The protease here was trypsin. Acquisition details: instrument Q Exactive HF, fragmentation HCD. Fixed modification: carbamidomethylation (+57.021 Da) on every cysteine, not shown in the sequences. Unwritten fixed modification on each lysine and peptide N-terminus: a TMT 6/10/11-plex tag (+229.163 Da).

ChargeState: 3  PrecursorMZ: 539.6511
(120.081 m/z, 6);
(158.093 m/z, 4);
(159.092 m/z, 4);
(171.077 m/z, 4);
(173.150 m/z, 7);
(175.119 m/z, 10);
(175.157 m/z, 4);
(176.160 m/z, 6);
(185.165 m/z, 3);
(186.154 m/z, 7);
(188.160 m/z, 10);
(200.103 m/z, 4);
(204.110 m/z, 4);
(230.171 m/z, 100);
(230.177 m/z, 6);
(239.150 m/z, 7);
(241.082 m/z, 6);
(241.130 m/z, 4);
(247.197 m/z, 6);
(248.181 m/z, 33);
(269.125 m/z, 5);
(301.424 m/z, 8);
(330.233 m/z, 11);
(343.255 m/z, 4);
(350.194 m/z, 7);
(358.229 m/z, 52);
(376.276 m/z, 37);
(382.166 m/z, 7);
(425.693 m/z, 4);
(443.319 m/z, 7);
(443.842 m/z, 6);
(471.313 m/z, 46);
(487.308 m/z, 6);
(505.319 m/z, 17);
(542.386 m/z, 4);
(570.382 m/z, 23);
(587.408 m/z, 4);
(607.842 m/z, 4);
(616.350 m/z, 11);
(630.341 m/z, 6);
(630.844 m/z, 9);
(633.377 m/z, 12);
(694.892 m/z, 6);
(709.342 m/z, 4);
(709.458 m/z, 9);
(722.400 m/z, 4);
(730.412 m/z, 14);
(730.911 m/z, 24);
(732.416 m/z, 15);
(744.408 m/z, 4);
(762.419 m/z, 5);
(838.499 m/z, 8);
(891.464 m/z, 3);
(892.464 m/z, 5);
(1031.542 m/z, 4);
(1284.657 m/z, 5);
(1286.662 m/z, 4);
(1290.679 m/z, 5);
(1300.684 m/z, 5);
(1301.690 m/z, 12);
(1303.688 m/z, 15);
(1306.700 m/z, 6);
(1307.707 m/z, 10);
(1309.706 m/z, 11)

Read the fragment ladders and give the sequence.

Precursor at m/z 539.6511 and 3+, hence neutral mass 1615.931 Da.

The y series is read from the C-terminus and starts from water plus a proton (19.018):
y1 376.276: +357.258 = K(+229.16)
y2 505.319: +129.043 = E
y3 633.377: +128.058 = Q
y4 762.419: +129.042 = E
y5 891.464: +129.045 = E
What is left from the last y ion to MH+: 725.47 = a stretch that the mass alone does not identify

b ladder from the N-terminus, baseline proton = 1.007:
b1 358.229: +357.222 = Q with the terminal +229.16
b2 471.313: +113.084 = L/I
b3 570.382: +99.069 = V

Given the precursor mass, the b ion at 570.382 and the y ion at 891.464 break bonds that are 156.10 apart: R

So the match is QLVREEQEK, and its mass works out to 1615.930 Da. Note that the steps do not separate L from I.

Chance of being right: 0.99
Matched peaks: 230.171 tag ion; 330.233 a1; 358.229 b1; 376.276 y1; 443.319 a2; 471.313 b2; 487.308 y2-H2O; 505.319 y2; 542.386 a3; 570.382 b3; 616.350 y3-NH3; 633.377 y3; 709.458 b4-NH3; 744.408 y4-H2O; 762.419 y4; 838.499 b5-NH3; 891.464 y5